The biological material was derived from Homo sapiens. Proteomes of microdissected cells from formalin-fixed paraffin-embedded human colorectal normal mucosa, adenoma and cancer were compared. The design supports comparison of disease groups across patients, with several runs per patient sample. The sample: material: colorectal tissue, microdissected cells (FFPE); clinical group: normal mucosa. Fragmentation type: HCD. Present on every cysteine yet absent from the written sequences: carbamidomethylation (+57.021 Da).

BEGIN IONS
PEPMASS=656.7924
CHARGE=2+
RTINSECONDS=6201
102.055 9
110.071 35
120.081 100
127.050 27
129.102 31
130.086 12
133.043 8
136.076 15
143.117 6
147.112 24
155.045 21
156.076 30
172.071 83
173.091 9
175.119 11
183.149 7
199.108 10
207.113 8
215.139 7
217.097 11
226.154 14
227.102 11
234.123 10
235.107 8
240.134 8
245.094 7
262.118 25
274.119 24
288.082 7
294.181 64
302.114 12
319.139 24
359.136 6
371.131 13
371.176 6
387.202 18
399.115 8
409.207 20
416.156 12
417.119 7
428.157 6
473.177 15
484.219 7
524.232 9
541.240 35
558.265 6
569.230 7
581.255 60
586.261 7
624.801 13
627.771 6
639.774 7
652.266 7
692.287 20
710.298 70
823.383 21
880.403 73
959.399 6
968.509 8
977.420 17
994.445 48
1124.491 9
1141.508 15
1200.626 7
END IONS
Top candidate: GNFNGLEGDDFK
Estimated probability: 0.99
Alternatives: nothing close
PTMs: none
Calculated mass: 1311.5731 Da
Explained intensity: 66%
Bond coverage: 10 of 11
Precursor neutral mass: 1311.570 Da
Order not fixed by the main ion series: G1-N2
Fragment annotation:
immonium F	120.081
b2	172.071
y8	880.403
y6	710.298
y2	294.181
y5	581.255
y9	994.445
y1-H2O	129.102
internal-NF	262.118
b3	319.139
y1	147.112
y7	823.383
b2-NH3	155.045
y6-H2O	692.287
y3	409.207
y9-NH3	977.420
b5-NH3	473.177
y10	1141.508
b4-NH3	416.156
b3-NH3	302.114
y1-NH3	130.086
internal-NF-CO	234.123
immonium E	102.055
y10-NH3	1124.491
y4	524.232
b6-NH3	586.261
internal-GDD	288.082